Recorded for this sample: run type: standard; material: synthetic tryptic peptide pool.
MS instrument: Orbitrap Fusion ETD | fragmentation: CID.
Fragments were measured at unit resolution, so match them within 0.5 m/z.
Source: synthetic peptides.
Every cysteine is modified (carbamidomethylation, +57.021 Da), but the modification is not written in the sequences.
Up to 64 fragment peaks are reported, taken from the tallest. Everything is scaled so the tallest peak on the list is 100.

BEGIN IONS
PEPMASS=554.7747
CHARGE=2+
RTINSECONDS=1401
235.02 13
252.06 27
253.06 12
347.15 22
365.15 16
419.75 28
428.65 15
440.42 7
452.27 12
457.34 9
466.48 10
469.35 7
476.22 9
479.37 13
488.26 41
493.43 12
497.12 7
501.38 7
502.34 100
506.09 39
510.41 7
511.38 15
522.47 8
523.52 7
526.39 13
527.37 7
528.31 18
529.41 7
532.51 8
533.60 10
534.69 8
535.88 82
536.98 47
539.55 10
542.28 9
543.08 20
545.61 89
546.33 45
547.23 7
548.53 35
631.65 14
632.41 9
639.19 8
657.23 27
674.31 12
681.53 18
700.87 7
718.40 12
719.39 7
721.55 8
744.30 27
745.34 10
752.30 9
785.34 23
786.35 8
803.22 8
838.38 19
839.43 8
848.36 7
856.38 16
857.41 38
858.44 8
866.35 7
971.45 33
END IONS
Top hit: HNIYEKAFS (confidence 99%)
Share of listed intensity explained: 44%
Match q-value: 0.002
Residues the ladder does not order: none
Annotated peaks:
mz,ion
235.02,b2-NH3+ or y2-H2O+
252.06,b2+
253.06,y2+
347.15,b3-H2O+
365.15,b3+
452.27,y4+
502.34,b8++
528.31,b4+
529.41,b4+ 13C
545.61,precursor-H2O++
639.19,b5-H2O+
657.23,b5+
744.30,y6+
745.34,y6+ 13C
785.34,b6+
786.35,b6+ 13C
838.38,b7-H2O+
856.38,b7+
857.41,y7+
858.44,y7+ 13C
971.45,y8+